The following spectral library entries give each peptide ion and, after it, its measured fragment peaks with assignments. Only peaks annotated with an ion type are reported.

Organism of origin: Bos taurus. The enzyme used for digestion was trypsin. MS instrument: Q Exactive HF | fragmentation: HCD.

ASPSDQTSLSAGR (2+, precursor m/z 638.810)
Masse 159.078, Int. 7 b2
Masse 175.119, Int. 8 y1
Masse 300.119, Int. 8 int PSD
Masse 390.211, Int. 12 y4
Masse 503.294, Int. 8 y5
Masse 529.229, Int. 7 int PSDQT
Masse 550.772, Int. 13 y11-H2O 2+
Masse 559.775, Int. 100 y11 2+
Masse 590.324, Int. 20 y6
Masse 603.293, Int. 11 y12 2+
Masse 691.376, Int. 15 y7
Masse 819.434, Int. 7 y8
Masse 934.462, Int. 15 y9
Masse 1021.495, Int. 21 y10
Masse 1118.547, Int. 10 y11
Masse 1119.553, Int. 10 y11 M+1
Probability: 99%

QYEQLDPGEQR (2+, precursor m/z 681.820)
Masse 175.119, Int. 23 y1
Masse 264.135, Int. 11 a2
Masse 292.127, Int. 12 b2
Masse 357.179, Int. 12 int QLD
Masse 421.167, Int. 15 b3
Masse 586.295, Int. 100 y5
Masse 672.823, Int. 21 precursor-H2O 2+
Masse 673.307, Int. 31 precursor-NH3 2+
Masse 701.323, Int. 16 y6
Masse 759.335, Int. 13 b6-H2O
Masse 814.406, Int. 12 y7
Masse 942.457, Int. 15 y8
Masse 1071.506, Int. 18 y9
Probability: 99%